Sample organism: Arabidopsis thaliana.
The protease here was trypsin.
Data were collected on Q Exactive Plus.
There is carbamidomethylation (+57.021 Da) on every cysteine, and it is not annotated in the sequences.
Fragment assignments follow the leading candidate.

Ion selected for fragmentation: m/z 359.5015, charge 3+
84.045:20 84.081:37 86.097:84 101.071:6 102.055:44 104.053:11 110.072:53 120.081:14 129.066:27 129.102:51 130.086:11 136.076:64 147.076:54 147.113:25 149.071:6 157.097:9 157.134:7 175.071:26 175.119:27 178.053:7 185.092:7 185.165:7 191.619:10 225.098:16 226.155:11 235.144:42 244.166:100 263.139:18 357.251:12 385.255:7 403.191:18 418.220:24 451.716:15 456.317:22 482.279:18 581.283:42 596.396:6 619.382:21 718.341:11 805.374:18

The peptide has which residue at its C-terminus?
Arginine, written R.

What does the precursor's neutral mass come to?
1075.483 Da, i.e. (m/z − 1.00728) × 3.

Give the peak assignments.
110.072: H immonium
136.076: Y immonium
147.076: a2
175.071: b2
175.119: y1
403.191: y6++
418.220: y3
451.716: y7++
581.283: y4
718.341: y5
805.374: y6

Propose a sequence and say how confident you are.
SSPSHYGWR, probability 0.99

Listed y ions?
y1, y3, y4, y5, y6 and y7.

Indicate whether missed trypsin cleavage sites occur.
No, none.